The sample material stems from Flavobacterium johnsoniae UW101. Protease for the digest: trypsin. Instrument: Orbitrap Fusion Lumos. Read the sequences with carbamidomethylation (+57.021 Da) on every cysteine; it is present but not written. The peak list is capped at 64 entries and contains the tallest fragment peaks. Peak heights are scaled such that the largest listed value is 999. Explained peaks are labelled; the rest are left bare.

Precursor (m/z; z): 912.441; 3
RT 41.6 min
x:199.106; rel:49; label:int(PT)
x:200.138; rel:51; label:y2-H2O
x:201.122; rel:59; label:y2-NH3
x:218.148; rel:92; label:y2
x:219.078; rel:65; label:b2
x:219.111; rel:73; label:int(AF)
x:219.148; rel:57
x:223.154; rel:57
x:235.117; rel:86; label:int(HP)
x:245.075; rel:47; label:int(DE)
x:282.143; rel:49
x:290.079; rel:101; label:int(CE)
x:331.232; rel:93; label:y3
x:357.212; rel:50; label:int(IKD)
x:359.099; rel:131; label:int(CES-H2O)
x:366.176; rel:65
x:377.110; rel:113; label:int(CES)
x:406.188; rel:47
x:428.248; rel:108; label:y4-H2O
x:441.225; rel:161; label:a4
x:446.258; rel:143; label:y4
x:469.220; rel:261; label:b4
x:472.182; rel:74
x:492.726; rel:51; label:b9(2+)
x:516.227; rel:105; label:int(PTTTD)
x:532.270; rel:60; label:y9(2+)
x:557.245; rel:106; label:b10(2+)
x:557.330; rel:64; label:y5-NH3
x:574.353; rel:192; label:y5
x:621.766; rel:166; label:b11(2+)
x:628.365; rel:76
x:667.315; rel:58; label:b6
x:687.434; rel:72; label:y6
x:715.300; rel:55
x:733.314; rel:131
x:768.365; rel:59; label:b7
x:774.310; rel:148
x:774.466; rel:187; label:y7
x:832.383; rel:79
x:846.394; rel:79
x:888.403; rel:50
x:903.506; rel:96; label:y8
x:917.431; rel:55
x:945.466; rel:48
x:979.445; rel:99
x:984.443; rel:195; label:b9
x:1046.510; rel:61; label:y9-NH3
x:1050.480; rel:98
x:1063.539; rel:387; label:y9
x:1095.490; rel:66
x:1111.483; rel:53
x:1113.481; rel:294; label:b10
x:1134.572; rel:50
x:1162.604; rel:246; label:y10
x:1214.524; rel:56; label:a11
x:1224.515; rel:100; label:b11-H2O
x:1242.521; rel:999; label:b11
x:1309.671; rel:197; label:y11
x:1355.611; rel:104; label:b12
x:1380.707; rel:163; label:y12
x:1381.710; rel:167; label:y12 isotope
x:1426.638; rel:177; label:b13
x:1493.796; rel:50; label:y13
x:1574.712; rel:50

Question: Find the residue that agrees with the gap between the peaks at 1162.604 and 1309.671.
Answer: Gap 147.067: phenylalanine (F), residue mass 147.068.

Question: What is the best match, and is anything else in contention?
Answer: MSIHPTTTDEEIAFVCESIKDLAK (almost certain)

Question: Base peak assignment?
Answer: Ion b11 is the peak at m/z 1242.521: the first 11 residues (MSIHPTTTDEE), charge 1+.

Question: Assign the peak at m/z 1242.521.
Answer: The peak at m/z 1242.521 comes from b11, that is, the first 11 residues (MSIHPTTTDEE), charge 1+.

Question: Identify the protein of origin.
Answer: Aminotransferase, class V (Fjoh_2795, A5FG50), residues 435 to 458.